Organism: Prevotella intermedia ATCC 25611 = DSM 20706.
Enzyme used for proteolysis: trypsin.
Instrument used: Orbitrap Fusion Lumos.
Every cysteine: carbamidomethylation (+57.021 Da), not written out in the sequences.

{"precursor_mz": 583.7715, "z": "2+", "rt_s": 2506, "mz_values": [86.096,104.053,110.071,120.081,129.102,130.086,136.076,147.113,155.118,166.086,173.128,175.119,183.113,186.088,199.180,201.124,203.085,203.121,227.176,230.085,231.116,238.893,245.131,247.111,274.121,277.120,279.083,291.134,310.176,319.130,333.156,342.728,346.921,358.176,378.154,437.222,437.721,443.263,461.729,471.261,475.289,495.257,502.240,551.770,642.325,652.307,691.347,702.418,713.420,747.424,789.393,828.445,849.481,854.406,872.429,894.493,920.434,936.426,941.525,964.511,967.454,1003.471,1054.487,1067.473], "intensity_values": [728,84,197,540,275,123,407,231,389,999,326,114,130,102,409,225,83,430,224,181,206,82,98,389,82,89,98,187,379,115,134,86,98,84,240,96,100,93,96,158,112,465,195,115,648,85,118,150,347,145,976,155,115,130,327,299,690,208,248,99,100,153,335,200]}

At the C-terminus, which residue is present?
K, lysine.

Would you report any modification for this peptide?
Yes. To report: oxidation on M2.

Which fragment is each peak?
104.053: M immonium; 120.081: F immonium; 129.102: y1-H2O; 130.086: y1-NH3; 136.076: Y immonium; 147.113: y1; 183.113: b2-CH4SO; 247.111: b2; 310.176: y2; 333.156: int(FGQ); 378.154: b3; 495.257: y4; 551.770: prec-CH4SO^2+; 642.325: y5; 789.393: y6; 920.434: y7; 1003.471: y8-CH4SO; 1067.473: y8

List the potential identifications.
VM[Oxidation]MFFGQYK
Estimated confidence: 0.98